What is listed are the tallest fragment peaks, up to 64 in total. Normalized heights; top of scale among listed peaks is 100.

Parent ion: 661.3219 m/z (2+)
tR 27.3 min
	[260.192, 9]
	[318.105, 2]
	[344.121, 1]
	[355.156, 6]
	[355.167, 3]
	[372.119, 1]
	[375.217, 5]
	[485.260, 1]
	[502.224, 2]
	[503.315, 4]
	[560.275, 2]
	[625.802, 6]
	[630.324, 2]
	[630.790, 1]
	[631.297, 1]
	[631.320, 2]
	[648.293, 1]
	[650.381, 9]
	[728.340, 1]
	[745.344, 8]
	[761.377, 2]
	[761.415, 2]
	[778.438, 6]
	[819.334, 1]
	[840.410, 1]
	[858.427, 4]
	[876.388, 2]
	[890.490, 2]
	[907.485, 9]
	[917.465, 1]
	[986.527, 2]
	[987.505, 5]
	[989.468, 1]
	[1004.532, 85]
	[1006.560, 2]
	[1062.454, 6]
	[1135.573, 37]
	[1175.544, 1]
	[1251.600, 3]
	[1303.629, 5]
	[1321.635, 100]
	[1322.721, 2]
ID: ADMPEQFKDLK - firm, 99%
Molecular formula: C58H92N14O19S; Mass error: -6.9 ppm; Matched intensity: 88%; Backbone bonds with an ion: 10 of 10; Observed mass: 1320.629 Da
Fragment assignments:
	[260.192, 9] y2
	[318.105, 2] b3
	[344.121, 1] unassigned
	[355.156, 6] int. PEQ
	[355.167, 3] unassigned
	[372.119, 1] unassigned
	[375.217, 5] y3
	[485.260, 1] unassigned
	[502.224, 2] int. PEQF
	[503.315, 4] y4
	[560.275, 2] unassigned
	[625.802, 6] y10^2
	[630.324, 2] int. PEQFK
	[630.790, 1] unassigned
	[631.297, 1] unassigned
	[631.320, 2] unassigned
	[648.293, 1] unassigned
	[650.381, 9] y5
	[728.340, 1] unassigned
	[745.344, 8] int. PEQFKD
	[761.377, 2] unassigned
	[761.415, 2] y6-NH3
	[778.438, 6] y6
	[819.334, 1] b7
	[840.410, 1] unassigned
	[858.427, 4] unassigned
	[876.388, 2] unassigned
	[890.490, 2] unassigned
	[907.485, 9] y7
	[917.465, 1] unassigned
	[986.527, 2] y8-H2O
	[987.505, 5] y8-NH3
	[989.468, 1] unassigned
	[1004.532, 85] y8
	[1006.560, 2] unassigned
	[1062.454, 6] b9
	[1135.573, 37] y9
	[1175.544, 1] b10
	[1251.600, 3] unassigned
	[1303.629, 5] unassigned
	[1321.635, 100] parent
	[1322.721, 2] unassigned

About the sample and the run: Proteins were cut into peptides with trypsin.